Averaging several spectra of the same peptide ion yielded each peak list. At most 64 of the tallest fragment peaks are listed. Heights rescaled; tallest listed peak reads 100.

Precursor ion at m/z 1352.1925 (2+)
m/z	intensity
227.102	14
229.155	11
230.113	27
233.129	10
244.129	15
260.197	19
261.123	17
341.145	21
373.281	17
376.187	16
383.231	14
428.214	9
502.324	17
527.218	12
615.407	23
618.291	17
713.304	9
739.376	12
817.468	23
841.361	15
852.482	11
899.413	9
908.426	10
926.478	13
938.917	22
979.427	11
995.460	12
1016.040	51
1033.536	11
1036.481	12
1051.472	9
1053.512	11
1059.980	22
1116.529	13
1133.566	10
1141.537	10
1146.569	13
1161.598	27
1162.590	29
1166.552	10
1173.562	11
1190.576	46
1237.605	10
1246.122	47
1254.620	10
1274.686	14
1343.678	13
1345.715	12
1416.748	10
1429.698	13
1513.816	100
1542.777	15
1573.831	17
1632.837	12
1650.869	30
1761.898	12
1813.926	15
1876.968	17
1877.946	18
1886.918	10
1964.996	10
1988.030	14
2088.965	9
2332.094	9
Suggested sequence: VLPENWWQHPAALGATDSDIEIIK, 99%
Modifications: none; Molecular formula: C124H187N31O37; Calculated mass: 2702.3704 Da; Matched intensity: 62%; Backbone bonds with an ion: 14 of 23; From protein: Isochorismatase family protein YecD (yecD, P0ADI7); Location: 78-101
Identified fragments:
1513.816: y15
1246.122: y22^2
1190.576: b9
1650.869: y16
1162.590: a9
230.113: int. GAT
1161.598: y11
817.468: y7
615.407: y5
341.145: int. PEN
260.197: y2
502.324: y4
373.281: y3
1542.777: b13
841.361: int. PENWWQ
227.102: int. PE
1274.686: y12
1343.678: prec-NH3^2
1429.698: b12
1345.715: y13
1036.481: b8-NH3
1632.837: y16-H2O
739.376: b6
527.218: int. PENW
1761.898: y17-NH3
1033.536: y9
1053.512: b8
1173.562: b9-NH3
1964.996: y18
1237.605: y22-NH3^2
1416.748: y14
1886.918: b17
908.426: b7-NH3
2088.965: b19
713.304: int. PENWW

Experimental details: The sample was sourced from Escherichia coli. The technique used to fragment the peptides was HCD.